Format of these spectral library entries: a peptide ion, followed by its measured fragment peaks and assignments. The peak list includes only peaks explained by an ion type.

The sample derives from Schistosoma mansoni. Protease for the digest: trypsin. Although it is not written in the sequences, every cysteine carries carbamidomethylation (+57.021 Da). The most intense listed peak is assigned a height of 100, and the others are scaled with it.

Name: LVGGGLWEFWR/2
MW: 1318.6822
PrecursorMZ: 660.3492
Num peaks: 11
102.0551 19 imm E
120.0809 100 imm F
175.1185 55 y(1)
185.1647 60 a(2)
213.1590 18 b(2)
228.1343 10 internal GGL
508.2648 9 y(3)
637.3102 9 y(4)
812.4330 13 b(8)
823.3845 17 y(5)
1107.5341 60 y(9)
Probability: 99%

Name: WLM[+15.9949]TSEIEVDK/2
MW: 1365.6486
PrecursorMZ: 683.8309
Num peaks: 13
102.0553 43 imm E
129.1023 100 y(1)-18
130.0863 44 y(1)-17
147.1127 67 y(1)
159.0916 86 imm W
262.1389 31 y(2)
272.1749 81 a(2)
361.2083 21 y(3)
490.2497 25 y(4)
603.3380 14 y(5)
819.4086 20 y(7)
920.4564 23 y(8)
1003.4938 31 y(9)-64
Probability: 99%

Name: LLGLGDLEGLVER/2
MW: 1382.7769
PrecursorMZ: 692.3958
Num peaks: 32
102.0554 5 imm E
112.0871 3 imm R-17
143.1180 22 internal LG-28
158.0924 4 y(1)-17
171.1124 14 internal LG
175.1185 31 y(1)
199.1802 78 a(2)
201.1234 9 internal DL-28
215.1387 4 internal LE-28
227.1748 38 b(2)
228.1340 6 internal GLG
229.1174 6 internal DL
243.1334 4 internal LE
284.1962 40 b(3)
286.1395 8 internal LGD
287.1349 3 y(2)-17
300.1531 3 internal LEG
304.1616 8 y(2)
343.1616 7 internal GLGD
386.2028 3 y(3)-17
403.2299 7 y(3)
516.3148 3 y(4)
573.3348 47 y(5)
684.3655 4 y(6)-18
702.3778 30 y(6)
815.4614 52 y(7)
930.4869 19 y(8)
987.5040 53 y(9)
1100.6017 11 y(10)
1140.5818 3 y(11)-17
1157.6146 100 y(11)
1270.6990 4 y(12)
Probability: 99%